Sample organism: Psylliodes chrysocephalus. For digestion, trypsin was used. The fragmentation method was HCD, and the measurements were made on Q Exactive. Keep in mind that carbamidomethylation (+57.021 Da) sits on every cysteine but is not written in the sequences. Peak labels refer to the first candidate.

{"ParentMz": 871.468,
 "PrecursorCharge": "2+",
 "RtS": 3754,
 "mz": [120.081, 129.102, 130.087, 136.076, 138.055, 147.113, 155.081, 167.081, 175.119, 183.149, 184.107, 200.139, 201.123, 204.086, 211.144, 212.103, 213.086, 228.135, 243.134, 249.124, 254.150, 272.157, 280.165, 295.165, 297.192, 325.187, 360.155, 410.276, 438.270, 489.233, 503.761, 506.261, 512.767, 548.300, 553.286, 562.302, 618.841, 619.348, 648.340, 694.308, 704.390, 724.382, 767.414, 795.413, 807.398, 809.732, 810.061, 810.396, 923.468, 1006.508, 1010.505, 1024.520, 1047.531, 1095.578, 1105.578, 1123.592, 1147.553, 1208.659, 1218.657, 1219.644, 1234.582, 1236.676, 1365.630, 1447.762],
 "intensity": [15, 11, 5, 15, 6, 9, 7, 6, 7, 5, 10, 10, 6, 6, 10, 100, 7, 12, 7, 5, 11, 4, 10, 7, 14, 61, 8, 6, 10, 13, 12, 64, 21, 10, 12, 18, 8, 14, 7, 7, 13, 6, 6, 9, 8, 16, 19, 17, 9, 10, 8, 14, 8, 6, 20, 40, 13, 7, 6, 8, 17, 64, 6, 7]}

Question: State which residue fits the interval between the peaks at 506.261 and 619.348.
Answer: The gap amounts to 113.087; the matching residue is leucine or isoleucine (L/I) at residue mass 113.084.

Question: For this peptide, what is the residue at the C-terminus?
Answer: Residue: tyrosine (Y).

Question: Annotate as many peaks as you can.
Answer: y(2) = 295.165, y(4) = 506.261, y(5) = 619.348, b(2) = 211.144, b(6) = 648.340, b(7) = 795.413, b(8) = 923.468, b(9) = 1024.520, b(9)++ = 512.767, b(10) = 1123.592, b(10)++ = 562.302, b(11) = 1236.676, b(11)++ = 618.841, b(13) = 1447.762, b(13)++ = 724.382, y(4)-NH3 = 489.233, b(9)-H2O = 1006.508, b(9)-H2O++ = 503.761, b(10)-H2O = 1105.578, b(10)-H2O++ = 553.286, b(11)-H2O = 1218.657, b(11)-NH3 = 1219.644, a(2) = 183.149, a(7) = 767.414, int(PN-CO) = 184.107, int(NI-CO) = 200.139, int(TV) = 201.123, int(PN) = 212.103, int(NI) = 228.135, int(LPN) = 325.187, int(LPNI) = 438.270, Imm-F = 120.081, Imm-Y = 136.076

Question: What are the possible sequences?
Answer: IPVNSHFQTVLPNIY - 0.98

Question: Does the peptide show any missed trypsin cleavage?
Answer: None.